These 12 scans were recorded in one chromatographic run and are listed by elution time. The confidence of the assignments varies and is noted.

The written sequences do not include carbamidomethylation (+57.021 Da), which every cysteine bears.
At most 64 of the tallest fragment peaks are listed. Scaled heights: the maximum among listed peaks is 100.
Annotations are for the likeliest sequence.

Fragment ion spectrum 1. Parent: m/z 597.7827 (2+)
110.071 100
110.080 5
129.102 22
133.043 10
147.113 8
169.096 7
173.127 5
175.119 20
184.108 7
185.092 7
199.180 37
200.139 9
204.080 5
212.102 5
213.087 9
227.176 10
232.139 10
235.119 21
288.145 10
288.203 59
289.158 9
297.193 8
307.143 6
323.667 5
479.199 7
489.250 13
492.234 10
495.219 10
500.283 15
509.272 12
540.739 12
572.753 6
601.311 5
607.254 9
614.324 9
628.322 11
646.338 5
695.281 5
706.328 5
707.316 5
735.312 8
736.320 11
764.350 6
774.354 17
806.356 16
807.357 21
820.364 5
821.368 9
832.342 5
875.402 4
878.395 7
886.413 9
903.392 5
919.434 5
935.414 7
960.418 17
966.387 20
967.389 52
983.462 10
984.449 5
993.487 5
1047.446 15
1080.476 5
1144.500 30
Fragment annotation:
  147.11 y1 +K
  489.25 y4 +PNM
  886.41 y8
  983.46 y9 +P
  492.23 y9^2
  212.10 b2 +NP
  706.33 b7
  129.10 y1-H2O
  184.11 a2
Leading candidate: NPPPNADPNMK
Match probability: 0.55

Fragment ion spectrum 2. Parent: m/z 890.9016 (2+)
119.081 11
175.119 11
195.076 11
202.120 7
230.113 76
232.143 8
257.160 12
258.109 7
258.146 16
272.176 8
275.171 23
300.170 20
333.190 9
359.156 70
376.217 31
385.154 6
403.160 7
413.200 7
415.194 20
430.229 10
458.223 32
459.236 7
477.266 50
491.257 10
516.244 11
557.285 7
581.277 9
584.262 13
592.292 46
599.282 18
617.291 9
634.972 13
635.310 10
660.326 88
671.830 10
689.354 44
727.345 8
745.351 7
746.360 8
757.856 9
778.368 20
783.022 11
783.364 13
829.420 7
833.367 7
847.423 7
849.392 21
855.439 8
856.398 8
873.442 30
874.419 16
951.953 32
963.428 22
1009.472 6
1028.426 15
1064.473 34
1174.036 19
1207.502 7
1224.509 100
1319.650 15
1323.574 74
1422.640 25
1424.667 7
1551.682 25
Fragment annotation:
  175.12 y1 +R
  232.14 y2 +G
  333.19 y3 +T
  491.26 y5 +GT
  689.35 y7 +PT
  849.39 y8 +C
  963.43 y9 +N
  1064.47 y10 +T
  1224.51 y11 +C
  1323.57 y12 +V
  1422.64 y13 +V
  1551.68 y14 +E
  230.11 b2 +TQ
  359.16 b3 +E
  458.22 b4 +V
  557.29 b5 +V
  202.12 a2
  430.23 a4
  258.11 int. QE
Leading candidate: TQEVVCTNCPTGTTGR
Match probability: 0.99

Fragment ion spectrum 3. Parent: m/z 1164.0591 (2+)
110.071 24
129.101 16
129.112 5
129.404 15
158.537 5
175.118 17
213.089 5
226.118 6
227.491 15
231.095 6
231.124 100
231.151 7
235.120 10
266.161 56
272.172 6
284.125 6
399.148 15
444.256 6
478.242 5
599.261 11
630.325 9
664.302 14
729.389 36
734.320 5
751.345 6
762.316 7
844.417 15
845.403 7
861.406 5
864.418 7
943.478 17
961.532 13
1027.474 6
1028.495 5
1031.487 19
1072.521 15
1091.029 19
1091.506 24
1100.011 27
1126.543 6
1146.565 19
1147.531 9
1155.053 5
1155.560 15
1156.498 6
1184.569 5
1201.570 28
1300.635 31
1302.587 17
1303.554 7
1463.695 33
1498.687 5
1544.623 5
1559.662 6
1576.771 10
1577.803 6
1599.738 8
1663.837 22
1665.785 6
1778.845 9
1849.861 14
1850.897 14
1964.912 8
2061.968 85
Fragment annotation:
  175.12 y1 +R
  272.17 y2 +P
  444.26 y4 +TA
  630.33 y6 +GE
  729.39 y7 +V
  844.42 y8 +D
  943.48 y9 +V
  1072.52 y10 +E
  1201.57 y11 +E
  1300.64 y12 +V
  1463.70 y13 +Y
  1576.77 y14 +L
  1663.84 y15 +S
  1778.85 y16 +D
  1849.86 y17 +A
  1964.91 y18 +D
  2061.97 y19 +P
  1031.49 y19^2
  1100.01 y20^2 +H
  266.16 b2 +KH
  478.24 b4 +PD
  664.30 b6 +AD
  751.35 b7 +S
  864.42 b8 +L
  1027.47 b9 +Y
  1126.54 b10 +V
  1028.50 b19^2
  1091.03 y20-H2O^2
  1091.51 y20-NH3^2
  734.32 b7-NH3
  1155.05 p-H2O^2
  1155.56 p-NH3^2
  231.10 int. ET
  235.12 int. HP
  284.13 int. PDA
  399.15 int. PDAD
  110.07 immonium H
  129.11 immonium R
Leading candidate: KHPDADSLYVEEVDVGETAPR
Match probability: 0.99

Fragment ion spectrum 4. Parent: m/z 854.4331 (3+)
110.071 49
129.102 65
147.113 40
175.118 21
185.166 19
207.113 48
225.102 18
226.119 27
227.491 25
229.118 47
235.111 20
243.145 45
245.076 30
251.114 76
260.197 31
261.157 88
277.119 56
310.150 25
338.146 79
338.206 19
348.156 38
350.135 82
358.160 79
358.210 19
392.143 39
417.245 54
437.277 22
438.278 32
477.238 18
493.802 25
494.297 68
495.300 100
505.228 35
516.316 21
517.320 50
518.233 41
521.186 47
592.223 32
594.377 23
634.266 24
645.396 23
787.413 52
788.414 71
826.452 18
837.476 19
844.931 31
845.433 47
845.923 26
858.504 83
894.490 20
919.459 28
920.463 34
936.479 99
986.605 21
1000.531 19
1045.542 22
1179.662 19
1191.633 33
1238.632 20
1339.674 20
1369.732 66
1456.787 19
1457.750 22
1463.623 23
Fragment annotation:
  147.11 y1 +K
  260.20 y2 +L
  645.40 y7
  858.50 y10 +GGV
  986.61 y11 +K
  493.80 y11^2
  235.11 b2 +SF
  350.14 b3 +D
  129.10 y1-H2O
  207.11 a2
Leading candidate: SFDVNKPGCEVNDLKGGVAGGSILK
Match probability: 0.90

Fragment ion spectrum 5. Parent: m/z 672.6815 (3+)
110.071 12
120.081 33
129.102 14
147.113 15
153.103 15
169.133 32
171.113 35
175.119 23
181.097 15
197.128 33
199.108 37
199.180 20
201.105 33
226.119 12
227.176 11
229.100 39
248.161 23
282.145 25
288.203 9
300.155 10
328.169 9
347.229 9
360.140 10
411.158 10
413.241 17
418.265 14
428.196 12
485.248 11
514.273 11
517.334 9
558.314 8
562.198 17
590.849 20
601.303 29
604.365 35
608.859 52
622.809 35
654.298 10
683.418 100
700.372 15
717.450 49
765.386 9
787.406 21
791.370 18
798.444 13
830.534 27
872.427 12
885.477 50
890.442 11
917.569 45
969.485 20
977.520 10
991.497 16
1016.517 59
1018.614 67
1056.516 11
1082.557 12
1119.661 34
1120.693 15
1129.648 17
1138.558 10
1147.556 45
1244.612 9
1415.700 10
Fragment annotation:
  175.12 y1 +R
  514.27 y4 +HTT
  601.30 y5 +S
  700.37 y6 +V
  787.41 y7 +S
  991.50 y9 +GF
  1138.56 y10 +F
  227.18 b2 +LL
  765.39 b7
  1082.56 b10 +IFG
  199.18 a2
  110.07 immonium H
  120.08 immonium F
Leading candidate: LLQEHGSIFGFSVSHTTR
Match probability: 0.90
Likely co-fragmented peptide: GAPTTSLISVAVTK, charge 2, m/z 672.89; its peaks: y1 147.11, b3 226.12, y2 248.16, y3 347.23, y4 418.27, y5 517.33, y6 604.37, y7 717.45, y8 830.53, y9 917.57, y10 1018.61, y11 1119.66

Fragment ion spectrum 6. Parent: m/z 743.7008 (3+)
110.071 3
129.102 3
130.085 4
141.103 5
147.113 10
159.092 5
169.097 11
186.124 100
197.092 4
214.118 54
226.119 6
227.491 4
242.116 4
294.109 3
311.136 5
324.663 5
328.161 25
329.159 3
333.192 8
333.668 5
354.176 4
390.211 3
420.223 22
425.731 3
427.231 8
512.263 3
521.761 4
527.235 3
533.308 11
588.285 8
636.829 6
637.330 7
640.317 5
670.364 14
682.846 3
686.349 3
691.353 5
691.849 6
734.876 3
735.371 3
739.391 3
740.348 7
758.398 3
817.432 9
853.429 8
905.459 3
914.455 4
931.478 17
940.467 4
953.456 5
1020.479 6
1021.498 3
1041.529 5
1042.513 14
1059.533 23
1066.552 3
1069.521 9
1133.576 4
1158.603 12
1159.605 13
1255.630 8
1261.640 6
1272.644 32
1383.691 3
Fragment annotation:
  147.11 y1 +K
  333.67 b6^2
  390.21 b7^2 +L
  425.73 b8^2 +A
  129.10 y1-H2O
  130.09 y1-NH3
  354.18 b3-NH3
  324.66 b6-H2O^2
  110.07 immonium H
Leading candidate: RVDGHTLASSNTDFAFSLYK
Match probability: 0.60
Likely co-fragmented peptide: NVNVQNFHISWK, charge 2, m/z 743.39; its peaks: b2 214.12, b3 328.16, y2 333.19, y3 420.22, b4 427.23, y4 533.31, y5 670.36, y6 817.43, y7 931.48, b8 953.46, y8 1059.53, y9 1158.60, y10 1272.64

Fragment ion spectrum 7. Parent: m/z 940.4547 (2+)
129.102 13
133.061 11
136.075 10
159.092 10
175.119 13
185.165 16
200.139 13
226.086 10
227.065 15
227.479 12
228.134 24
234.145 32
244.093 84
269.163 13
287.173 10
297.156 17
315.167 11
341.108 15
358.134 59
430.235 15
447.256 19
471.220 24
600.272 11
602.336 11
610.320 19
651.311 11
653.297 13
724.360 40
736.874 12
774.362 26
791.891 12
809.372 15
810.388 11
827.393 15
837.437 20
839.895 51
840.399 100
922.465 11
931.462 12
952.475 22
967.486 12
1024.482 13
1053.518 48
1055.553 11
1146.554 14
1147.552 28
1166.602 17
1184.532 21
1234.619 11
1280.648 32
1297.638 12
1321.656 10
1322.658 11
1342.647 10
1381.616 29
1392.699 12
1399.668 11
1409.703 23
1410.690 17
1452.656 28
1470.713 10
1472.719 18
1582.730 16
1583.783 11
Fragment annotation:
  234.15 y2 +SK
  447.26 y4 +NV
  610.32 y5 +Y
  724.36 y6 +N
  837.44 y7 +I
  952.48 y8 +D
  1053.52 y9 +T
  1166.60 y10 +L
  1280.65 y11 +N
  1409.70 y12 +E
  244.09 b2 +DQ
  358.13 b3 +N
  471.22 b4 +L
  600.27 b5 +E
  827.39 b7 +NL
  129.10 y1-H2O
  430.24 y4-NH3
  810.39 y14-NH3^2
  226.09 b2-H2O
  227.07 b2-NH3
  341.11 b3-NH3
  809.37 b7-H2O
  931.46 p-H2O^2
  200.14 int. NL-CO
  228.13 int. NL
  136.08 immonium Y
Leading candidate: DQNLENLTDINYNVSK
Match probability: 0.99

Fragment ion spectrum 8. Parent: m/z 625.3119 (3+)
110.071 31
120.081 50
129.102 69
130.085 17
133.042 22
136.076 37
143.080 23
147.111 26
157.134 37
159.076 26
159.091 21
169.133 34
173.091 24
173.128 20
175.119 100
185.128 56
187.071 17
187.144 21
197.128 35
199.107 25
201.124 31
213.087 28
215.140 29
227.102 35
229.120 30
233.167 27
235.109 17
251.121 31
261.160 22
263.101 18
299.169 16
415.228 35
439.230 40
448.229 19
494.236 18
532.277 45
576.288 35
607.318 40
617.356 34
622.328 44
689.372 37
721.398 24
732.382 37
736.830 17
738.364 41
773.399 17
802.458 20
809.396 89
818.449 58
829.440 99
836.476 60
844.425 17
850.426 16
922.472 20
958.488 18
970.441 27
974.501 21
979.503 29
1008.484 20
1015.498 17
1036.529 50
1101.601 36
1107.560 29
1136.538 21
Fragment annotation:
  175.12 y1 +R
  617.36 y5
  732.38 y6 +D
  829.44 y7 +P
  415.23 y7^2
  958.49 y8 +E
  1015.50 y9 +G
  229.12 b2 +ID
  201.12 a2
  136.08 immonium Y
Leading candidate: IDLPEYQGEPDEISIR
Match probability: 0.90

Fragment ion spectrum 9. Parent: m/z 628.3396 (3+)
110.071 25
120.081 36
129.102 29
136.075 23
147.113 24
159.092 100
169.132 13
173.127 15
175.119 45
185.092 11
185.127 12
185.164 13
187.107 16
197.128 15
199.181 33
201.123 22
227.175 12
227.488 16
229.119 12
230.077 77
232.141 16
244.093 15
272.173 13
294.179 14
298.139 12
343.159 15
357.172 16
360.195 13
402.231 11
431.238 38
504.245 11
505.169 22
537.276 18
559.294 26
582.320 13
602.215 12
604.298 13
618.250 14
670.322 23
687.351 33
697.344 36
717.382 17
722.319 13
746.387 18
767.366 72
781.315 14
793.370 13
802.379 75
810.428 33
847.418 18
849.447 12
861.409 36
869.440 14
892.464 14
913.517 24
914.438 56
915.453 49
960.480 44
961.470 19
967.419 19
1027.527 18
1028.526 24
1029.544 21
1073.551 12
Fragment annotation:
  147.11 y1 +K
  746.39 y6
  861.41 y7 +D
  960.48 y8 +V
  1073.55 y9 +L
  537.28 y9^2
  229.12 b2 +DL
  697.34 b6
  810.43 b7 +I
  129.10 y1-H2O
  201.12 a2
  110.07 immonium H
  120.08 immonium F
Leading candidate: DLKPENILVDSDFHIK
Match probability: 0.90

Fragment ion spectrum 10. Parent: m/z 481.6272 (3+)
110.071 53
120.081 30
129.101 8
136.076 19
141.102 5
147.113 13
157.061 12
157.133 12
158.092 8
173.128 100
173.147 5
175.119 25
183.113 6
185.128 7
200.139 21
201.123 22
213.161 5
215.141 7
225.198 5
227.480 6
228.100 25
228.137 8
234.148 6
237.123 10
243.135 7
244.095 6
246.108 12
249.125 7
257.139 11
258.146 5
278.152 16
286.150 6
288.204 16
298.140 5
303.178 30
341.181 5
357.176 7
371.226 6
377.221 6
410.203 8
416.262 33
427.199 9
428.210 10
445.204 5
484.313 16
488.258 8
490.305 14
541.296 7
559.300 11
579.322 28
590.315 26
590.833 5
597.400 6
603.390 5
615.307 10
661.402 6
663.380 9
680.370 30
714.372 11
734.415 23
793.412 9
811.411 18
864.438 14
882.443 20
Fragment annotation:
  147.11 y1 +K
  278.15 y2 +M
  377.22 y3 +V
  490.31 y4 +L
  603.39 y5 +I
  258.15 b2 +KE
  371.23 b3 +L
  484.31 b4 +I
  597.40 b5 +I
  129.10 y1-H2O
  234.15 b4-NH3^2
Leading candidate: KELIINEILVMK
Match probability: 0.90

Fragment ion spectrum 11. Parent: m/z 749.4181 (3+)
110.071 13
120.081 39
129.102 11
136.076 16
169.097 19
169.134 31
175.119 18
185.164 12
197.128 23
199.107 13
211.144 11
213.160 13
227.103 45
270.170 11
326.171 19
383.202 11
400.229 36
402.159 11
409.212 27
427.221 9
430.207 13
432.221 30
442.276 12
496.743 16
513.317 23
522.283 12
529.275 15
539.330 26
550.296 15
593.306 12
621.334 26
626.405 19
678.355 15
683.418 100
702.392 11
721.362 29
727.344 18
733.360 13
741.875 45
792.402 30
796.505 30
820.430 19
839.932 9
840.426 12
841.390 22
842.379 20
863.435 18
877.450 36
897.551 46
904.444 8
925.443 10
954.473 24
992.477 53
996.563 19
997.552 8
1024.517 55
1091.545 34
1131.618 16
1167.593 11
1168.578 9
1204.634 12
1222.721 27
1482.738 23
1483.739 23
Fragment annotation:
  175.12 y1 +R
  400.23 y4 +PGA
  513.32 y5 +L
  626.41 y6 +I
  683.42 y7 +G
  796.51 y8 +L
  897.55 y9 +T
  1222.72 y12 +PEV
  593.31 b6
  721.36 b7 +Q
  820.43 b8 +V
  877.45 b9 +G
  1024.52 b10 +F
  383.20 y4-NH3
  326.17 int. PEV
  427.22 int. PEVT
  432.22 int. QVGF
  110.07 immonium H
  120.08 immonium F
Leading candidate: IAHAEAQVGFPEVTLGILPGAR
Match probability: 0.99
Likely co-fragmented peptide: HIADLAGNAEVILPVPAFNVINGGSHAGNK, charge 4, m/z 749.65; its peaks: b5 550.30, b6 621.33, b7 678.36, y8 727.34, b8 792.40, y9 841.39, b9 863.44, y10 954.47, b10 992.48, b11 1091.55, y12 1167.59, b12 1204.63, y15 1482.74

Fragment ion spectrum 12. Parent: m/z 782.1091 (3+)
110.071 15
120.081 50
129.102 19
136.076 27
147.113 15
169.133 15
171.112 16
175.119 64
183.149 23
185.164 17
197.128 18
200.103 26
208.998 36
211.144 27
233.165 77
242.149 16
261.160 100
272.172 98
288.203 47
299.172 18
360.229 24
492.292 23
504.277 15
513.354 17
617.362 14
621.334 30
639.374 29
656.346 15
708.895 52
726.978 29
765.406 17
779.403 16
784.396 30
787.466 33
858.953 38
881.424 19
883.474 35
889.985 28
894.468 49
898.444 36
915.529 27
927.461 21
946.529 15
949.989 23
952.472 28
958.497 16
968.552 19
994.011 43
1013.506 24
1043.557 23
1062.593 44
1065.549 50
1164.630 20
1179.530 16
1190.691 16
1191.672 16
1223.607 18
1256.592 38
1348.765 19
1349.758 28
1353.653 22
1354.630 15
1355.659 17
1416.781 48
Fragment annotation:
  147.11 y1 +K
  1348.77 y12
  656.35 b7
  883.47 b9 +IN
  129.10 y1-H2O
  504.28 y9-H2O^2
  617.36 y11-H2O^2
  110.07 immonium H
  1349.76 y12 13C
Leading candidate: RQGGLGSINIPLLADLNHQISK
Match probability: 0.50
Runners-up: AASVFYSRLLAAATLRSHRPR selected as M+1 0.10
More than one peptide fits the precursor and some of the fragments.
Likely co-fragmented peptide: LFVAQAGGADPEKFQGLISELR, charge 3, m/z 782.75; its peaks: y1 175.12, b2 261.16, y2 288.20, b3 360.23, y7 787.47, y8 915.53, y9 1062.59, y10 1190.69, y12 1416.78

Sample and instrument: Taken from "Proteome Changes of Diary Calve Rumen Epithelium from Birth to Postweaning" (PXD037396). The sample was sourced from Bos taurus. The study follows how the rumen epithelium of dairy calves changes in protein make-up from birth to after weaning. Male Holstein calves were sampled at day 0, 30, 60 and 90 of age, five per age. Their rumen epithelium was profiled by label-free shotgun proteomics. Experimental condition: strain: Holstein; material: rumen epithelium. For digestion, trypsin was used. Instrument: Q Exactive HF, HCD.